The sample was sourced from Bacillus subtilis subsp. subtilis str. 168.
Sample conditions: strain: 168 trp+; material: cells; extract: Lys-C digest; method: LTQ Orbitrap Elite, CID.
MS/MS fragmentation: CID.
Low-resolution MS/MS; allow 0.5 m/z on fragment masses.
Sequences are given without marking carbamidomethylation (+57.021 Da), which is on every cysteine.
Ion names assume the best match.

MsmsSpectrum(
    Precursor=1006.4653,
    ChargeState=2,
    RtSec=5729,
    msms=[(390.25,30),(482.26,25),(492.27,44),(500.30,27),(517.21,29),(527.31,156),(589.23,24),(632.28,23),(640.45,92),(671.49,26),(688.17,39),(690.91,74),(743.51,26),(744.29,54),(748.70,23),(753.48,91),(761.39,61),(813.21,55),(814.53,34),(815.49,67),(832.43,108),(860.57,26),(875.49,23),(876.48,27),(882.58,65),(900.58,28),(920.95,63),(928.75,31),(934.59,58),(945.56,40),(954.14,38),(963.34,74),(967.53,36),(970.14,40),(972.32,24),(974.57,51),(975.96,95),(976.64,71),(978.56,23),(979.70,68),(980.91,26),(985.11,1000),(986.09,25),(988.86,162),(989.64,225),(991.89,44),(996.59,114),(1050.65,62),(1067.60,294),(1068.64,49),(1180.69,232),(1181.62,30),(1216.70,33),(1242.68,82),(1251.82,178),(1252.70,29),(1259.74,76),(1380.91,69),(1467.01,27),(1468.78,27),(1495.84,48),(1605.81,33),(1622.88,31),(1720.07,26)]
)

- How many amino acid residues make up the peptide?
  Peptide length = 17 residues.

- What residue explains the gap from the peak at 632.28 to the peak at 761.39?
  They sit 129.11 apart, and that matches glutamate (E) (residue mass 129.04).

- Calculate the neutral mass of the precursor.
  The neutral mass is 2010.916 Da, from (m/z − 1.00728) × 2.

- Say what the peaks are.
  390.25 y3, 500.30 b4-NH3, 517.21 b4, 527.31 y4, 632.28 b5, 640.45 y5, 690.91 y12^2, 744.29 b6-NH3, 753.48 y6, 761.39 b6, 814.53 b7-H2O, 815.49 b7-NH3, 832.43 b7, 882.58 y7, 934.59 y16^2, 945.56 b8, 978.56 y8-H2O, 996.59 y8, 1050.65 y9-NH3, 1067.60 y9, 1068.64 y9 M+1, 1180.69 y10, 1181.62 y10 M+1, 1242.68 b11-NH3, 1251.82 y11, 1252.70 y11 M+1, 1259.74 b11, 1380.91 y12, 1468.78 b13-NH3, 1495.84 y13, 1605.81 b14-NH3, 1622.88 b14

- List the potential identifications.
  [Carbamyl]-TNEEDEALANELIHNEK
Certainty: high, 85%

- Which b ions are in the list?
  b4, b5, b6, b7, b8, b11 and b14.

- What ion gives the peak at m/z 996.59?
  The m/z 996.59 peak is y8, meaning the last 8 residues (NELIHNEK), charge 1+.

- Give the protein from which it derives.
  Aminodeoxychorismate synthase component 1 (pabB, P28820), residues 291 to 307.